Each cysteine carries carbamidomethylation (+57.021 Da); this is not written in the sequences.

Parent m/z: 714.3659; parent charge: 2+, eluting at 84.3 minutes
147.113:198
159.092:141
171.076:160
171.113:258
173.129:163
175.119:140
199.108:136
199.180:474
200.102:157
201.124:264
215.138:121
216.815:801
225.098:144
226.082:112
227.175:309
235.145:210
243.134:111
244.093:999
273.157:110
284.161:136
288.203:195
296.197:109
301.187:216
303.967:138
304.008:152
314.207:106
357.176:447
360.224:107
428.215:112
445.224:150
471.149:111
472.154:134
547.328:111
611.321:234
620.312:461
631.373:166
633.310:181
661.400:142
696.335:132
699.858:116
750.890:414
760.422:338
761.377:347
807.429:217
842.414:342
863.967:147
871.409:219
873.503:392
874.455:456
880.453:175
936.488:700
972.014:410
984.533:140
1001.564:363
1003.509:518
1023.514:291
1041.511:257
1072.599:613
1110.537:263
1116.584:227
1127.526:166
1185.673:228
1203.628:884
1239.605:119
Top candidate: LGFSSPYEGVLMK
Reliability: highly likely, 90%
Modifications: none | Theoretical neutral mass: 1426.7166 Da | Explained intensity: 13% | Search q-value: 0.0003 | Taxon: Bos taurus | Measured neutral mass: 1426.717 Da
Identified fragments: y8 at 936.488, y11-18(2+) at 620.312, y9 at 1023.514, b2 at 171.113, y1 at 147.113, y11-18 at 1239.605, y5 at 547.328
Probably mixed in: DQIAQLEASLAAAK/2 at m/z 714.89, with b2 at 244.093, b3 at 357.176, y4 at 360.224, b4 at 428.215, y7 at 631.373, y8 at 760.422, y9 at 873.503, y10 at 1001.564, y11 at 1072.599

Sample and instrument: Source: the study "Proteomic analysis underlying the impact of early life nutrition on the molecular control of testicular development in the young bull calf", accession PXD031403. Sample source (organism): Bos taurus. Experimental condition: material: testes parenchyma. enzyme=trypsin. Run on Q Exactive, fragmented with HCD.